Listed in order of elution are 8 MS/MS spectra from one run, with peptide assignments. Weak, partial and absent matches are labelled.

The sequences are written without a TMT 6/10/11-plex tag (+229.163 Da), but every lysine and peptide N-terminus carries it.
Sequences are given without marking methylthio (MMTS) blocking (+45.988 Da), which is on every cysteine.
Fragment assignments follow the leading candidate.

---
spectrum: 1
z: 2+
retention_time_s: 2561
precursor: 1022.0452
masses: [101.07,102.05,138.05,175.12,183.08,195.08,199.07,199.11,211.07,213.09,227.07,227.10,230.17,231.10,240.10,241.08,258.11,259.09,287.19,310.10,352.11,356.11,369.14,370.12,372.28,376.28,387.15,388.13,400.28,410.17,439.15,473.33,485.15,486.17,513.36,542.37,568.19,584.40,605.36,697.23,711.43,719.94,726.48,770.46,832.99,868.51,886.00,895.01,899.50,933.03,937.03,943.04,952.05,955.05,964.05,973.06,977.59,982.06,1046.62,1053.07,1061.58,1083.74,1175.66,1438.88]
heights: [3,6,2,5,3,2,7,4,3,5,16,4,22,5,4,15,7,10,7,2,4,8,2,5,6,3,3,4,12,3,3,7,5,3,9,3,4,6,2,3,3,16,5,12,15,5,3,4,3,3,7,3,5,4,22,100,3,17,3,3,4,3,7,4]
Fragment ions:
m/z 175.12: y1+
m/z 287.19: b1+
m/z 400.28: b2+
m/z 513.36: b3+
m/z 584.40: b4+
m/z 770.46: b6+
m/z 899.50: b7+
m/z 372.28: a2+
m/z 973.06: precursor-H3PO4++
m/z 258.11: int AAD
m/z 387.15: int AADE
m/z 102.05: imm E
m/z 230.17: tag ion
Rank 1: GILAADES(+79.97)VGSMAKR (confidence 75%) / GILAADESVGS(+79.97)MAKR (confidence 15%)
The site of the modification is ambiguous.
From protein: Fructose-bisphosphate aldolase C (Aldoc, P05063)
Position in protein: 29-43
Protein's organism: Mus musculus

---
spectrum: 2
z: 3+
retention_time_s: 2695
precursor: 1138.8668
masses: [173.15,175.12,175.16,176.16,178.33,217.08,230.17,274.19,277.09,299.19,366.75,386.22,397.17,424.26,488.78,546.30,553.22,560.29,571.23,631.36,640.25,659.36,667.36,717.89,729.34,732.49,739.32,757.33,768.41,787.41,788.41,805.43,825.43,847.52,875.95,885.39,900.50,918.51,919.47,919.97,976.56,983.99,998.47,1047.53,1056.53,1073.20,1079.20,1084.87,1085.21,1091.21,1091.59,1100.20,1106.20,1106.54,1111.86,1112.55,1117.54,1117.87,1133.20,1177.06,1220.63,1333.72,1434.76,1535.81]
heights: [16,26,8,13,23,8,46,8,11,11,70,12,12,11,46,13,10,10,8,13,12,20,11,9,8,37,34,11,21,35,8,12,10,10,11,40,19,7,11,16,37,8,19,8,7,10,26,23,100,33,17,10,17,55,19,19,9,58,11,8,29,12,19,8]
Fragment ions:
m/z 175.12: y1+
m/z 274.19: y2+
m/z 732.49: y4+
m/z 366.75: y4++
m/z 847.52: y5+
m/z 424.26: y5++
m/z 976.56: y6+
m/z 488.78: y6++
m/z 1091.59: y7+
m/z 546.30: y7++
m/z 1220.63: y8+
m/z 1333.72: y9+
m/z 667.36: y9++
m/z 1434.76: y10+
m/z 717.89: y10++
m/z 1535.81: y11+
m/z 768.41: y11++
m/z 825.43: y12++
m/z 875.95: y13++
m/z 919.47: y14++
m/z 983.99: y15++
m/z 397.17: b1+
m/z 571.23: b3+
m/z 757.33: b5+
m/z 885.39: b6+
m/z 998.47: b7+
m/z 386.22: b2-H3PO4+
m/z 553.22: b3-H2O+
m/z 560.29: b4-H3PO4+
m/z 640.25: b4-H2O+
m/z 659.36: b5-H3PO4+
m/z 739.32: b5-H2O+
m/z 787.41: b6-H3PO4+
m/z 900.50: b7-H3PO4+
m/z 1047.53: b8-H3PO4+
m/z 729.34: a5+
m/z 1106.20: precursor-H3PO4+++
m/z 1117.54: precursor-CH4SO+++
m/z 1133.20: precursor-NH3+++
m/z 217.08: int ES
m/z 277.09: int M(+15.99)E
m/z 230.17: tag ion
m/z 919.97: y14++ M+1
m/z 1106.54: precursor-H3PO4+++ M+1
Rank 1: S(+79.97)SSSVQLM(+15.99)ESSESTNTTIEDEDTKVR (confidence 85%) / SS(+79.97)SSVQLM(+15.99)ESSESTNTTIEDEDTKVR (confidence 10%)
The site of the modification is ambiguous.
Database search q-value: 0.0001
From protein: Isoform Alpha KAP of Calcium/calmodulin-dependent protein kinase type II subunit alpha (Camk2a, P11798-2)
Position in protein: 43-68
Protein's organism: Mus musculus

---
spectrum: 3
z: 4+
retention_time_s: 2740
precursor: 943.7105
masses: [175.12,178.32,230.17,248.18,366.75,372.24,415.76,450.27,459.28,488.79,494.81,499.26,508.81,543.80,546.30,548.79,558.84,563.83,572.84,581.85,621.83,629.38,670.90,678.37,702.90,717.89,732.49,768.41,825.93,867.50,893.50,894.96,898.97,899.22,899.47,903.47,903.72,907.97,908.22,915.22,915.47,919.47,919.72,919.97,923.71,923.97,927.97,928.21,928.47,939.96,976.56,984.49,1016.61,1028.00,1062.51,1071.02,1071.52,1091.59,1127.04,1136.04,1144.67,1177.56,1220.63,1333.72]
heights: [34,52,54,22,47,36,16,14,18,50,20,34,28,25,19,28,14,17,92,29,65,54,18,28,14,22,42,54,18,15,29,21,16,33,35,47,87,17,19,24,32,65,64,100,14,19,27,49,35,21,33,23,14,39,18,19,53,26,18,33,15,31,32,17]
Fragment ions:
m/z 175.12: y1+
m/z 732.49: y4+
m/z 366.75: y4++
m/z 976.56: y6+
m/z 488.79: y6++
m/z 1091.59: y7+
m/z 546.30: y7++
m/z 1220.63: y8+
m/z 1333.72: y9+
m/z 717.89: y10++
m/z 768.41: y11++
m/z 919.47: y14++
m/z 1071.02: y17++
m/z 621.83: b7++
m/z 678.37: b8++
m/z 1062.51: y17-NH3++
m/z 1127.04: y18-NH3++
m/z 372.24: b3-H3PO4++
m/z 415.76: b4-H3PO4++
m/z 459.28: b5-H3PO4++
m/z 499.26: b5-H2O++
m/z 1016.61: b6-H3PO4+
m/z 508.81: b6-H3PO4++
m/z 548.79: b6-H2O++
m/z 1144.67: b7-H3PO4+
m/z 572.84: b7-H3PO4++
m/z 629.38: b8-H3PO4++
m/z 702.90: b9-H3PO4++
m/z 230.17: tag ion
m/z 919.97: y14++ M+1
Rank 1: KSS(+79.97)SSVQLM(+15.99)ESSESTNTTIEDEDTKVR (confidence 60%) / KS(+79.97)SSSVQLM(+15.99)ESSESTNTTIEDEDTKVR (confidence 25%) / KSSS(+79.97)SVQLM(+15.99)ESSESTNTTIEDEDTKVR (confidence 5%)
The site of the modification is ambiguous.
From protein: Isoform Alpha KAP of Calcium/calmodulin-dependent protein kinase type II subunit alpha (Camk2a, P11798-2)
Position in protein: 42-68
Protein's organism: Mus musculus

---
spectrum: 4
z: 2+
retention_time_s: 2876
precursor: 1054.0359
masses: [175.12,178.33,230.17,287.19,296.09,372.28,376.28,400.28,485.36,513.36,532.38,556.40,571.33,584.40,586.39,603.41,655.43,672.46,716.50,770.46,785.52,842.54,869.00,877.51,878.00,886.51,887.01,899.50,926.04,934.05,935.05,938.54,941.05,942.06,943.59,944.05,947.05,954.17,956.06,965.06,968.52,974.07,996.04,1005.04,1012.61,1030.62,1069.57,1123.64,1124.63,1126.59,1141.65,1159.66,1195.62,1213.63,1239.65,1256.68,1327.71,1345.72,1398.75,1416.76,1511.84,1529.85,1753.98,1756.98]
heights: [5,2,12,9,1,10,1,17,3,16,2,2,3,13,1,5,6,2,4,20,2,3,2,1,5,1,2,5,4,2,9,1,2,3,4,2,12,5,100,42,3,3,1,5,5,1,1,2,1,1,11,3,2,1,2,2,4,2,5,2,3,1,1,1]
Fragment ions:
m/z 175.12: y1+
m/z 532.38: y2+
m/z 603.41: y3+
m/z 716.50: y4+
m/z 287.19: b1+
m/z 400.28: b2+
m/z 513.36: b3+
m/z 584.40: b4+
m/z 655.43: b5+
m/z 770.46: b6+
m/z 899.50: b7+
m/z 586.39: y3-NH3+
m/z 785.52: y5-H3PO4+
m/z 842.54: y6-H3PO4+
m/z 943.59: y7-H3PO4+
m/z 968.52: b8-H3PO4+
m/z 1069.57: b9-H3PO4+
m/z 1126.59: b10-H3PO4+
m/z 372.28: a2+
m/z 485.36: a3+
m/z 556.40: a4+
m/z 1005.04: precursor-H3PO4++
m/z 230.17: tag ion
Rank 1: GILAADES(+79.97)TGS(+79.97)IAKR (confidence 98%)

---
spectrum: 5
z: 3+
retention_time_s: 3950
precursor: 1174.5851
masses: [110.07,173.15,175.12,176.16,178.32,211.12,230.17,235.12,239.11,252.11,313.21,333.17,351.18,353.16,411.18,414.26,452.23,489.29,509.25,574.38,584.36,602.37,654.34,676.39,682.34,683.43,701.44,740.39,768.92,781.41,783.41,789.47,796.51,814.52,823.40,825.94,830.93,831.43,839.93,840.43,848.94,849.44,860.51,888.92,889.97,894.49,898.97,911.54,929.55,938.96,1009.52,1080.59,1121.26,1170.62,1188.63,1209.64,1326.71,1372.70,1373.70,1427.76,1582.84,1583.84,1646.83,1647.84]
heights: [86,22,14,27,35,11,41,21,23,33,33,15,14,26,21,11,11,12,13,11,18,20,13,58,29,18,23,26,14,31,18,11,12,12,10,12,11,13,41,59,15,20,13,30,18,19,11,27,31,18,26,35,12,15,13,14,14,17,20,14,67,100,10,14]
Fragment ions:
m/z 175.12: y1+
m/z 740.39: y6+
m/z 1646.83: y14+
m/z 411.18: b1+
m/z 682.34: b4+
m/z 781.41: b5+
m/z 894.49: b6+
m/z 1009.52: b7+
m/z 888.92: b15++
m/z 676.39: y6-CH4SO+
m/z 789.47: y7-CH4SO+
m/z 860.51: y8-CH4SO+
m/z 1080.59: y10-CH4SO+
m/z 1209.64: y11-CH4SO+
m/z 1372.70: y12-CH4SO+
m/z 1582.84: y14-CH4SO+
m/z 414.26: b2-H3PO4+
m/z 584.36: b4-H3PO4+
m/z 683.43: b5-H3PO4+
m/z 796.51: b6-H3PO4+
m/z 911.54: b7-H3PO4+
m/z 1170.62: b10-H3PO4+
m/z 1326.71: b12-H3PO4+
m/z 1427.76: b13-H3PO4+
m/z 839.93: b15-H3PO4++
m/z 654.34: a4+
m/z 351.18: int HNV
m/z 353.16: int THN
m/z 452.23: int VTHN
m/z 110.07: imm H
m/z 230.17: tag ion
m/z 840.43: b15-H3PO4++ M+1
m/z 1373.70: y12-CH4SO+ M+1
m/z 1583.84: y14-CH4SO+ M+1
m/z 1647.84: y14+ M+1
Rank 1: T(+79.97)TGIVLDSGDGVTHNVPIYEGYALPHAIM(+15.99)R (confidence 85%)

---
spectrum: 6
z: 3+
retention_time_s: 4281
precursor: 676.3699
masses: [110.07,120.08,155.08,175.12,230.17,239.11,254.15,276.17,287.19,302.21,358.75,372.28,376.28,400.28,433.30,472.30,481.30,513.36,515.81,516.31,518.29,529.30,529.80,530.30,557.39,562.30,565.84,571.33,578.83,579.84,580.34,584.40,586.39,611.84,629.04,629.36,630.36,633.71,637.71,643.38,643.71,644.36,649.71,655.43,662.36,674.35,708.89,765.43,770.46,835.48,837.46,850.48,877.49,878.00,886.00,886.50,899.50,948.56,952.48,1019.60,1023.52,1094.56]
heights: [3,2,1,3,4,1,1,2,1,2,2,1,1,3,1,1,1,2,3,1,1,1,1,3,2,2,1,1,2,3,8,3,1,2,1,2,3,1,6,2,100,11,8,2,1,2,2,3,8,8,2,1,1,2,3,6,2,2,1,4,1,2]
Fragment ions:
m/z 175.12: y1+
m/z 302.21: y3++
m/z 358.75: y4++
m/z 481.30: y7++
m/z 287.19: b1+
m/z 400.28: b2+
m/z 513.36: b3+
m/z 584.40: b4+
m/z 655.43: b5+
m/z 770.46: b6+
m/z 899.50: b7+
m/z 586.39: y3-NH3+
m/z 472.30: y7-H2O++
m/z 515.81: y8-H3PO4++
m/z 580.34: y9-H3PO4++
m/z 708.89: y12-H3PO4++
m/z 765.43: y13-H3PO4++
m/z 878.00: b14-H3PO4++
m/z 372.28: a2+
m/z 643.71: precursor-H3PO4+++
m/z 230.17: tag ion
Rank 1: GILAADES(+79.97)TGSIAKR (confidence 45%) / GILAADESTGS(+79.97)IAKR (confidence 30%) / GILAADEST(+79.97)GSIAKR (confidence 20%)
The site of the modification is ambiguous.

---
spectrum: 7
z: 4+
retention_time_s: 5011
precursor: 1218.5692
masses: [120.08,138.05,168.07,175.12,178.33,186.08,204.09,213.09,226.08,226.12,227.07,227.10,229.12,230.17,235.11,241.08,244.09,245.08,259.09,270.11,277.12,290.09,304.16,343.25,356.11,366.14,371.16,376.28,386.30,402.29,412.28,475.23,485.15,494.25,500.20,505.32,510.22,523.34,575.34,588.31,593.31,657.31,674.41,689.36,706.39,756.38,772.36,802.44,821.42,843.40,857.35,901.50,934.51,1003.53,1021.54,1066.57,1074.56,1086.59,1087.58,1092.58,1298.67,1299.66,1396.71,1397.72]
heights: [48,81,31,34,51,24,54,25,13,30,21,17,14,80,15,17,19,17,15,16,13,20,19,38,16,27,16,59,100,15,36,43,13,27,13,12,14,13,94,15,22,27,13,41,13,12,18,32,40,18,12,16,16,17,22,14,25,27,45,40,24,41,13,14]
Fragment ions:
m/z 175.12: y1+
m/z 304.16: y2+
m/z 475.23: y4+
m/z 588.31: y5+
m/z 689.36: y6+
m/z 802.44: y7+
m/z 901.50: y8+
m/z 1086.59: y10+
m/z 1298.67: y12+
m/z 343.25: b1+
m/z 120.08: imm F
m/z 230.17: tag ion
Rank 1: LCY(+79.97)VALGFEQEMATAASSSSLEKSY(+79.97)ELPDGQVITIGNER (confidence 30%) / LCY(+79.97)VALGFEQEMATAAS(+79.97)SSSLEKSYELPDGQVITIGNER (confidence 10%) / LCY(+79.97)VALGFEQEMATAASS(+79.97)SSLEKSYELPDGQVITIGNER (confidence 10%) / LCY(+79.97)VALGFEQEMATAASSS(+79.97)SLEKSYELPDGQVITIGNER (confidence 10%)
The site of the modification is ambiguous.

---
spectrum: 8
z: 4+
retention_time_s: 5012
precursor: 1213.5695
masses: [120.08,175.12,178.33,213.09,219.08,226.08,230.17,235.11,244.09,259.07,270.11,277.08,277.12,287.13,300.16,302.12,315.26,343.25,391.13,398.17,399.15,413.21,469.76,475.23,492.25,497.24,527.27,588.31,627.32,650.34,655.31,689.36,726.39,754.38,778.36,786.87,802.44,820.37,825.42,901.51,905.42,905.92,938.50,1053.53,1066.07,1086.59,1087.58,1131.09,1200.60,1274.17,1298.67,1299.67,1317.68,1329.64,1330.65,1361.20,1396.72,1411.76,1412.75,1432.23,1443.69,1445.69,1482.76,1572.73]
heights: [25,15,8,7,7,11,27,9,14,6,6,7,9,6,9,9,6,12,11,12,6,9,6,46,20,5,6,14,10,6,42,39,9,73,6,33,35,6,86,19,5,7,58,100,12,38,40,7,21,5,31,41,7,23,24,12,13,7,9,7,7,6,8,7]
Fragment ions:
m/z 175.12: y1+
m/z 475.23: y4+
m/z 588.31: y5+
m/z 689.36: y6+
m/z 802.44: y7+
m/z 901.51: y8+
m/z 1086.59: y10+
m/z 1298.67: y12+
m/z 1411.76: y13+
m/z 343.25: b1+
m/z 492.25: b2+
m/z 655.31: b3+
m/z 754.38: b4+
m/z 825.42: b5+
m/z 938.50: b6+
m/z 1053.53: b7+
m/z 1200.60: b8+
m/z 1329.64: b9+
m/z 1443.69: b10+
m/z 1572.73: b11+
m/z 287.13: y2-NH3+
m/z 315.26: a1+
m/z 627.32: a3+
m/z 726.39: a4+
m/z 213.09: int PD
m/z 219.08: int M(+15.99)A
m/z 226.08: int EN-H2O
m/z 244.09: int EN
m/z 259.07: int EM(+15.99)-H2O
m/z 270.11: int PDG
m/z 277.08: int EM(+15.99)
m/z 277.12: int FE
m/z 300.16: int ALD
m/z 391.13: int NEM(+15.99)
m/z 398.17: int PDGQ
m/z 497.24: int PDGQV
m/z 120.08: imm F
m/z 230.17: tag ion
m/z 1087.58: y10+ M+1
m/z 1299.67: y12+ M+1
m/z 1330.65: b9+ M+1
m/z 1412.75: y13+ M+1
Rank 1: LCYVALDFENEM(+15.99)ATAASSSSLEKS(+79.97)YELPDGQVITIGNER (confidence 15%) / LCYVALDFENEM(+15.99)ATAAS(+79.97)SSSLEKSYELPDGQVITIGNER (confidence 15%) / LCYVALDFENEM(+15.99)ATAASS(+79.97)SSLEKSYELPDGQVITIGNER (confidence 15%) / LCYVALDFENEM(+15.99)ATAASSS(+79.97)SLEKSYELPDGQVITIGNER (confidence 15%)
The site of the modification is ambiguous.

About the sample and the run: Species sampled: Mus musculus. Experimental condition: strain: C57BL/6J; material: quadriceps muscle; extract: TiO2 phosphopeptide enrichment (acetyl-lysine flow-through); sex: male; mixed groups: young, aged, aged + Corylin, pooled reference. Digestion of the proteins employed trypsin. Source instrument: Orbitrap Fusion Lumos.